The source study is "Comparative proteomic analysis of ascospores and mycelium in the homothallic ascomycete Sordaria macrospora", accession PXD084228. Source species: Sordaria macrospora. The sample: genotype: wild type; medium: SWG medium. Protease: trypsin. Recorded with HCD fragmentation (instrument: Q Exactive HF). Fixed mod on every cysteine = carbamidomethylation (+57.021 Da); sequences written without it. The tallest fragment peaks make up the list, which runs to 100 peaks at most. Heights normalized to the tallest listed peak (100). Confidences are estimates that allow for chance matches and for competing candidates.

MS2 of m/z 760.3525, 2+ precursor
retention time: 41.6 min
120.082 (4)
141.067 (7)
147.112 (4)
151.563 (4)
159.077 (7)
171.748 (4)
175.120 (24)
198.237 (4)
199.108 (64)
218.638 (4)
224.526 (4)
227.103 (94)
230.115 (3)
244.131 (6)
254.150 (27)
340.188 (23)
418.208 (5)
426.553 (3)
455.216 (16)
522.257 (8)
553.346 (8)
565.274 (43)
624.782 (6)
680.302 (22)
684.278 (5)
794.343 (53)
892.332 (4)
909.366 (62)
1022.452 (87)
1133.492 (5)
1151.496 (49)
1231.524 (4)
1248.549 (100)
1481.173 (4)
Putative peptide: GTLPELDNDFNER, probable, 90%
Formula: C64H98N18O25
Theoretical neutral mass: 1518.6951 Da
Cleavages seen: 10 of 12
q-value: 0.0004
Taxon: Sordaria macrospora
Stretches of unproven order: G1-T2, N11-E12
Explained peaks: y10 (1248.549), PE internal (227.103), y8 (1022.452), PE-CO internal (199.108), y7 (909.366), y6 (794.343), y9 (1151.496), y4 (565.274), b3-H2O (254.150), y1 (175.120), LPE internal (340.188), y5 (680.302), PELD internal (455.216), b2 (159.077), b2-H2O (141.067), y10++ (624.782), y9-H2O (1133.492), y3 (418.208), y10-NH3 (1231.524), Imm-F (120.082), y7-NH3 (892.332)